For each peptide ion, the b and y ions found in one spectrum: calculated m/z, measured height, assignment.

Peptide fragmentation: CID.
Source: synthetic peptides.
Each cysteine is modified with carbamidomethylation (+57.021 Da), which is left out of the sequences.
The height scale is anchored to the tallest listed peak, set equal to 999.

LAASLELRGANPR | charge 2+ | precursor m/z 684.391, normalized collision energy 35
ion 256.166: 60 <b3>
ion 272.172: 270 <y2>
ion 335.691: 20 <y6++>
ion 343.198: 50 <b4>
ion 386.215: 120 <y3>
ion 392.233: 999 <y7++>
ion 427.758: 30 <b8++>
ion 456.282: 80 <b5>
ion 457.252: 130 <y4>
ion 491.788: 20 <b10++>
ion 513.296: 150 <y9++>
ion 514.273: 939 <y5>
ion 548.809: 60 <b11++>
ion 556.812: 210 <y10++>
ion 585.324: 90 <b6>
ion 592.331: 290 <y11++>
ion 597.336: 60 <b12++>
ion 627.849: 180 <y12++>
ion 670.374: 90 <y6>
ion 698.408: 40 <b7>
ion 783.458: 160 <y7>
ion 854.509: 420 <b8>
ion 911.531: 60 <b9>
ion 912.501: 130 <y8>
ion 982.568: 210 <b10>
ion 1025.585: 20 <y9>
ion 1096.611: 919 <b11>
ion 1112.617: 30 <y10>
ion 1183.654: 10 <y11>
ion 1193.664: 210 <b12>

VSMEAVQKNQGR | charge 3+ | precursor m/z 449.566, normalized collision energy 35
ion 187.108: 120 <b2>
ion 232.140: 10 <y2>
ion 301.672: 20 <y5++>
ion 360.199: 20 <y3>
ion 365.701: 20 <y6++>
ion 415.236: 40 <y7++>
ion 437.229: 60 <b8++>
ion 474.242: 30 <y4>
ion 494.250: 10 <b9++>
ion 515.275: 210 <y9++>
ion 558.279: 20 <b10++>
ion 580.796: 899 <y10++>
ion 617.296: 10 <b6>
ion 624.312: 999 <y11++>

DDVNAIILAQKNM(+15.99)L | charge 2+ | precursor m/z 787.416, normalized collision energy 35
ion 279.137: 30 <y2>
ion 393.180: 50 <y3>
ion 444.173: 20 <b4>
ion 515.210: 120 <b5>
ion 521.275: 210 <y4>
ion 565.834: 20 <y10++>
ion 591.330: 10 <b11++>
ion 622.855: 20 <y11++>
ion 628.294: 220 <b6>
ion 648.351: 90 <b12++>
ion 649.334: 270 <y5>
ion 672.389: 50 <y12++>
ion 720.371: 460 <y6>
ion 721.869: 999 <b13++>
ion 729.903: 40 <y13++>
ion 741.378: 250 <b7>
ion 833.455: 420 <y7>
ion 854.462: 260 <b8>
ion 925.499: 280 <b9>
ion 946.539: 370 <y8>
ion 1053.557: 90 <b10>
ion 1059.623: 110 <y9>
ion 1130.660: 40 <y10>
ion 1181.652: 60 <b11>
ion 1244.703: 20 <y11>
ion 1295.695: 110 <b12>

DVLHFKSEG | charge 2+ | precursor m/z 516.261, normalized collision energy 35
ion 215.103: 238 <b2>
ion 292.114: 71 <y3>
ion 328.187: 48 <b3>
ion 352.672: 523 <y6++>
ion 409.214: 999 <y7++>
ion 420.209: 166 <y4>
ion 458.748: 262 <y8++>
ion 465.246: 357 <b4>
ion 478.745: 309 <b8++>
ion 567.277: 547 <y5>
ion 612.314: 166 <b5>
ion 704.336: 690 <y6>
ion 740.409: 166 <b6>
ion 817.420: 214 <y7>
ion 827.441: 48 <b7>

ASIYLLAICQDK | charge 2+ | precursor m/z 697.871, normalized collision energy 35
ion 262.140: 40 <y2>
ion 272.160: 20 <b3>
ion 390.198: 140 <y3>
ion 435.224: 50 <b4>
ion 548.308: 150 <b5>
ion 550.229: 999 <y4>
ion 562.294: 70 <y9++>
ion 618.836: 110 <y10++>
ion 661.392: 420 <b6>
ion 662.352: 50 <y11++>
ion 663.313: 679 <y5>
ion 732.429: 380 <b7>
ion 734.350: 879 <y6>
ion 845.513: 490 <b8>
ion 847.434: 539 <y7>
ion 960.518: 210 <y8>
ion 1005.544: 160 <b9>
ion 1123.582: 150 <y9>
ion 1133.602: 80 <b10>
ion 1236.666: 10 <y10>
ion 1248.629: 130 <b11>

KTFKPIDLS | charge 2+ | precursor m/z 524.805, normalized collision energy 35
ion 219.134: 80 <y2>
ion 230.150: 50 <b2>
ion 334.161: 20 <y3>
ion 358.229: 20 <b6++>
ion 377.218: 100 <b3>
ion 415.742: 190 <b7++>
ion 460.758: 20 <y8++>
ion 472.284: 999 <b8++>
ion 505.313: 210 <b4>
ion 544.298: 220 <y5>
ion 602.366: 20 <b5>
ion 672.393: 60 <y6>
ion 715.450: 180 <b6>
ion 819.461: 250 <y7>
ion 830.477: 170 <b7>
ion 920.509: 649 <y8>
ion 943.561: 40 <b8>

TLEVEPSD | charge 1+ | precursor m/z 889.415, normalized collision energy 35
ion 318.130: 230 <y3>
ion 344.182: 80 <b3>
ion 443.250: 80 <b4>
ion 447.172: 120 <y4>
ion 546.241: 90 <y5>
ion 572.293: 999 <b5>
ion 669.345: 90 <b6>
ion 675.283: 90 <y6>
ion 756.377: 589 <b7>
ion 788.367: 20 <y7>